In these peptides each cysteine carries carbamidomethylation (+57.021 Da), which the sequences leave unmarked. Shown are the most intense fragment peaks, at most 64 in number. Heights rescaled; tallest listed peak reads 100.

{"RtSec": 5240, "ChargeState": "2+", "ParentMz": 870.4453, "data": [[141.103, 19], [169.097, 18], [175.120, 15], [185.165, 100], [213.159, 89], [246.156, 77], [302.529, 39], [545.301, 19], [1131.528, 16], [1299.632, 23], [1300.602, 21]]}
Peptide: VLIDPAGEDGLDALDAR
Match confidence: strong
PTMs: none; Monoisotopic mass: 1738.8737 Da; Mass error: +1.3 ppm; Share of listed intensity explained: 86%; Backbone bonds with an ion: 6 of 16; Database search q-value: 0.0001; Neutral mass: 1738.876 Da; Order taken from the database: V1-L2, I3-D4, P5-A6, G7-D12, A13-D15
Ion assignments: [(141.10, "int. PA-CO"), (169.10, "int. PA"), (175.12, "y1"), (185.17, "a2"), (213.16, "b2"), (246.16, "y2"), (545.30, "y5"), (1131.53, "y11"), (1299.63, "y13")]

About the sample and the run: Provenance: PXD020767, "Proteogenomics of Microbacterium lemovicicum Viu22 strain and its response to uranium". The material is from Microbacterium sp. LEw-1055. The proteins had been digested by trypsin. Acquired on Q Exactive HF.